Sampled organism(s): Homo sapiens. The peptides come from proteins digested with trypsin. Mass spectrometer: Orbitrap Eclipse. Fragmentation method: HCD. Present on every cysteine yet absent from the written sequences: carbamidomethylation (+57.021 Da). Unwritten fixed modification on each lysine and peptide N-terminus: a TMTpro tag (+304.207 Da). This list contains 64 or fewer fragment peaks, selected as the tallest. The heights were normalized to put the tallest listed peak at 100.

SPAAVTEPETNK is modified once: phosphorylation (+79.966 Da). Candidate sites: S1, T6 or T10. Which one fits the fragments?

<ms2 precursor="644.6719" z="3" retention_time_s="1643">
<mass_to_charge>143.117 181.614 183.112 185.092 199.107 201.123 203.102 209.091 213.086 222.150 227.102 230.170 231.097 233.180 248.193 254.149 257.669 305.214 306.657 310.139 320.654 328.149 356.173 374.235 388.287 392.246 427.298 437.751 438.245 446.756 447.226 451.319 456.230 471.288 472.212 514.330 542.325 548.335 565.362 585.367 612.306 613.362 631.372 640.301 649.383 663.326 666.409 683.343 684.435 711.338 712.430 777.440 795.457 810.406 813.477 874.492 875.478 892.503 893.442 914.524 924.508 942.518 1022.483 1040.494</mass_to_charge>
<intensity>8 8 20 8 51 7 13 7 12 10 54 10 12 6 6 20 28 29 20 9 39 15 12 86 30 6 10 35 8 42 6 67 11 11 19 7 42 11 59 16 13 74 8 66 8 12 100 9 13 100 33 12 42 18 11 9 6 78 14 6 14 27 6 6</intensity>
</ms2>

The fragment evidence, b1 at 472.212, b3 at 640.301 and b4 at 711.338, agrees with S1 but not with T6. Evidence: y3 at 666.409, b4 at 711.338 and y5 at 892.503. Fits S1. Does not fit T10. The site is S1: S[Phospho]PAAVTEPETNK.

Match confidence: very strong, 99%
Assigned peaks:
* 451.319 = y1
* 565.362 = y2
* 666.409 = y3
* 795.457 = y4
* 892.503 = y5
* 446.756 = y5++
* 472.212 = b1
* 640.301 = b3
* 711.338 = b4
* 810.406 = b5
* 1040.494 = b7
* 548.335 = y2-NH3
* 649.383 = y3-NH3
* 777.440 = y4-H2O
* 874.492 = y5-H2O
* 875.478 = y5-NH3
* 437.751 = y5-H2O++
* 438.245 = y5-NH3++
* 471.288 = b2-H3PO4
* 542.325 = b3-H3PO4
* 613.362 = b4-H3PO4
* 712.430 = b5-H3PO4
* 813.477 = b6-H3PO4
* 893.442 = b6-H2O
* 942.518 = b7-H3PO4
* 1022.483 = b7-H2O
* 612.306 = a3
* 683.343 = a4
* 183.112 = int. VT-H2O
* 199.107 = int. EP-CO
* 201.123 = int. VT
* 203.102 = int. TE-CO
* 209.091 = int. EP-H2O
* 213.086 = int. TE-H2O
* 227.102 = int. EP
* 231.097 = int. TE
* 310.139 = int. TEP-H2O
* 328.149 = int. TEP
* 305.214 = intact tag